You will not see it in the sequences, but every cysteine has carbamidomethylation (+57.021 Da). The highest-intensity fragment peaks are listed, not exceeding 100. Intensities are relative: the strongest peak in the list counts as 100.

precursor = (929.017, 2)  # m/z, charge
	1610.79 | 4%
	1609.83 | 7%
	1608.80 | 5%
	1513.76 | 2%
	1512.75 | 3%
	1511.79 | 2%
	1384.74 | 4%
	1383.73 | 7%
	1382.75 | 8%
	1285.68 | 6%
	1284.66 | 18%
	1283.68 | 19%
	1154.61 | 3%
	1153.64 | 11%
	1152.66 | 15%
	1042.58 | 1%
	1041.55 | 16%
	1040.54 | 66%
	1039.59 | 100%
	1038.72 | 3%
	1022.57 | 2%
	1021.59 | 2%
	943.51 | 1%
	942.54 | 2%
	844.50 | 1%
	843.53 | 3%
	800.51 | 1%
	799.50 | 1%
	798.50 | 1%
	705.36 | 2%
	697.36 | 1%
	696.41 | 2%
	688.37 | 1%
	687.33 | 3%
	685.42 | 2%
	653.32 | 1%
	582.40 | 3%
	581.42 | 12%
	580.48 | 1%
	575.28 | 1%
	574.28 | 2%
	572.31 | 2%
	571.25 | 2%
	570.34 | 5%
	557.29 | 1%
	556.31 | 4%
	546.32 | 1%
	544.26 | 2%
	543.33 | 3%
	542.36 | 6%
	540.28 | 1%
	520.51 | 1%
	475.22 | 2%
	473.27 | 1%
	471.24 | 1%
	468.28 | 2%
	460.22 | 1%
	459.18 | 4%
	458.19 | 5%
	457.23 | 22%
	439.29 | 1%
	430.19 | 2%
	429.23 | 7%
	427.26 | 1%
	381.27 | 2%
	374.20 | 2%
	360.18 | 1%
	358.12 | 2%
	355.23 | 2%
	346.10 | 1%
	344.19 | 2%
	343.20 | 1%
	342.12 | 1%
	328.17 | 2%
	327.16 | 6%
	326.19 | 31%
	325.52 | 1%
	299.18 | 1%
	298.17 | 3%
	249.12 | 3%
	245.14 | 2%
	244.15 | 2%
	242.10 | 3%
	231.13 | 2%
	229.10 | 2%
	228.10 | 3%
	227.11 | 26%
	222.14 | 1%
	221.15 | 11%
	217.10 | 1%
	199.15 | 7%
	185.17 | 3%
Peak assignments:
185.17,y1
242.10,y2
355.23,y3
468.28,y4
581.42,y5
696.41,y6
843.53,y7
942.54,y8
1039.59,y9
1152.66,y10
1283.68,y11
1382.75,y12
1511.79,y13
1608.80,y14
249.12,b2
475.22,b4
574.28,b5
1021.59,y9-H2O
231.13,b2-H2O
457.23,b4-H2O
556.31,b5-H2O
687.33,b6-H2O
221.15,a2
557.29,b5-H2O iso1
575.28,b5 iso1
582.40,y5 iso1
688.37,b6-H2O iso1
844.50,y7 iso1
943.51,y8 iso1
1040.54,y9 iso1
1153.64,y10 iso1
1284.66,y11 iso1
1383.73,y12 iso1
1512.75,y13 iso1
1609.83,y14 iso1
Shortlist:
#1 TFPEVMIPVFDILLGR(+10) 99%
Chemical formula: C82[13C]6H139N15[15N]4O22S
Calculated mass: 1856.0145 Da
Protein: Ubiquitin conjugation factor E4 A (UBE4A, Q14139)
Location: 264-279
Order not fixed by the main ion series: T1-F2

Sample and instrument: Sample origin: Homo sapiens. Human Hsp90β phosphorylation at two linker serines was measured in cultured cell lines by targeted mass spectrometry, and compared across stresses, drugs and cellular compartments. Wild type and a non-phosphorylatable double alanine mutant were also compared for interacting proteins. The peptides were measured on Orbitrap Fusion. Fragment m/z values are accurate only to about 0.5.